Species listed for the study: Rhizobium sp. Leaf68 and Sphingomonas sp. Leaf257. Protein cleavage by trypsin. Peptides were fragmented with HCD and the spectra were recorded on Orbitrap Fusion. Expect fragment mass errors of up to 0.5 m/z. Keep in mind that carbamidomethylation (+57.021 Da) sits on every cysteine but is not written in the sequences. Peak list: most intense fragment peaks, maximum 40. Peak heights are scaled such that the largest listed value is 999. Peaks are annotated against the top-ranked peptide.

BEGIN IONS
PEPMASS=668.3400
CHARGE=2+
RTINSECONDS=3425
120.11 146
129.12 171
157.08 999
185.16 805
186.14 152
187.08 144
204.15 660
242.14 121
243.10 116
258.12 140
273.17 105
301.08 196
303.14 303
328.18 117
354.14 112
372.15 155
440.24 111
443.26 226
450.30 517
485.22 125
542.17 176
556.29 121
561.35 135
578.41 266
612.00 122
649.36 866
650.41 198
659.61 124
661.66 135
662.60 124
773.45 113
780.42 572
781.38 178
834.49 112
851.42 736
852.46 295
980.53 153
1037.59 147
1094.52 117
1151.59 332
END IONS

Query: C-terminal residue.
Lysine [K].

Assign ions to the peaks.
a2	157.08
y6	649.36
b2	185.16
y8	851.42
y2	204.15
y7	780.42
y4	450.30
y12	1151.59
y3	303.14
y8 isotope	852.46
y5	578.41
y6 isotope	650.41
y7 isotope	781.38
y1-H2O	129.12
y9	980.53
y10	1037.59
immonium F	120.11
y5-NH3	561.35
b6	485.22
precursor-H2O^2+	659.61
y13^2+	612.00
b3	242.14
b7	556.29
a5	328.18
y11	1094.52
y8-NH3	834.49

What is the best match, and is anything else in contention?
IAGGGEAMAQFVGK - 0.99

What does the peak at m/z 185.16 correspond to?
The signal at m/z 185.16 is annotated b2: the first 2 residues (IA), charge 1+.

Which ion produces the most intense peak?
m/z 157.08 represents a2, namely the first 2 residues (IA), charge 1+, minus CO.

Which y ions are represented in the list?
y2, y3, y4, y5, y6, y7, y8, y9, y10, y11, y12 and y13.